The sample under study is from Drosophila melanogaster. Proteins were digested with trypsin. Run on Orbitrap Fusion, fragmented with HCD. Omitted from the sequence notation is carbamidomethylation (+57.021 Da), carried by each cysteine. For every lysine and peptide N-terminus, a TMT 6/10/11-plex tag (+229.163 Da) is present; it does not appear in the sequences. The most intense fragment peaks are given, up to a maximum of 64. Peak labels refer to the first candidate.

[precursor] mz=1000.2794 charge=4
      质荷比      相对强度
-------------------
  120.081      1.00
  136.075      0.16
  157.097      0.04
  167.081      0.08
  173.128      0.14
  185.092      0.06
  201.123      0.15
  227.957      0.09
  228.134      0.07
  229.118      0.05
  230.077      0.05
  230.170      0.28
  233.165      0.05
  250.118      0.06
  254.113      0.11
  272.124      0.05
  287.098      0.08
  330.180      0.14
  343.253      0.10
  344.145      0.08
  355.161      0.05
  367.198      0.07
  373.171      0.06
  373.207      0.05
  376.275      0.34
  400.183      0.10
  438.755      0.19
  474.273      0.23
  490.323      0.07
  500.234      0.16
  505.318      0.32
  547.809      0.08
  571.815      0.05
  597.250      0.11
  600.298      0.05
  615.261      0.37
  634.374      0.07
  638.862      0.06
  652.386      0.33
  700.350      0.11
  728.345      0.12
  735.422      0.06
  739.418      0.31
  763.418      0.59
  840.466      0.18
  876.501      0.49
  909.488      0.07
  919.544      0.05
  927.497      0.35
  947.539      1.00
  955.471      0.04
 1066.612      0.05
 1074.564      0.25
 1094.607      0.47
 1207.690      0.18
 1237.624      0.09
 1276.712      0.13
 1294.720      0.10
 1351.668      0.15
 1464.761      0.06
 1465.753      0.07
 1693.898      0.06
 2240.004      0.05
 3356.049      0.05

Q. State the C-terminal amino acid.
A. It is lysine (K).

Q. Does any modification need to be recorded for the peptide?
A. No modifications to list.

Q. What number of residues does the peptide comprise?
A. 32 residues in total.

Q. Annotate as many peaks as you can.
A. 120.081 -> imm. F, 136.075 -> imm. Y, 157.097 -> internal PS-CO, 167.081 -> internal PS-H2O, 173.128 -> internal LS-CO, 185.092 -> internal PS, 201.123 -> internal LS, 228.134 -> internal NI, 229.118 -> internal LD, 230.077 -> internal DN, 230.170 -> whole tag, 254.113 -> internal PSS-H2O, 272.124 -> internal PSS, 287.098 -> internal GDN, 343.253 -> b1+, 344.145 -> internal LDD, 373.171 -> internal SLGD, 376.275 -> y1+, 400.183 -> internal LGDN, 490.323 -> b2+, 500.234 -> internal PSSLD, 505.318 -> y2+, 615.261 -> internal PSSLDD, 634.374 -> b4+, 652.386 -> y3+, 735.422 -> a5+, 739.418 -> y4+, 763.418 -> b5+, 840.466 -> y5+, 876.501 -> b6+, 909.488 -> y6-H2O+, 919.544 -> a7+, 927.497 -> y6+, 947.539 -> b7+, 1066.612 -> a8+, 1074.564 -> y7+, 1094.607 -> b8+, 1207.690 -> b9+, 1237.624 -> y8+, 1276.712 -> b10-H2O+, 1294.720 -> b10+, 1351.668 -> y9+, 1464.761 -> y10+, 1465.753 -> y10+ 13C, 1693.898 -> b14+

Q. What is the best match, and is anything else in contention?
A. LFGSELAFLSLGDNIPSSLDDIINYFSTSFEK
Assignment confidence: 0.90

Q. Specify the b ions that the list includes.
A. b1, b2, b4, b5, b6, b7, b8, b9, b10 and b14.

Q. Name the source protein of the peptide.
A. Apolipophorins (apolpp, Q9V496), residues 738 to 769; it is shared, with other genes numbering 1.

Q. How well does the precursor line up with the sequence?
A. The computed m/z is 1000.2736; the error is therefore +5.8 ppm.

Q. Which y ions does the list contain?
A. y1, y2, y3, y4, y5, y6, y7, y8, y9 and y10.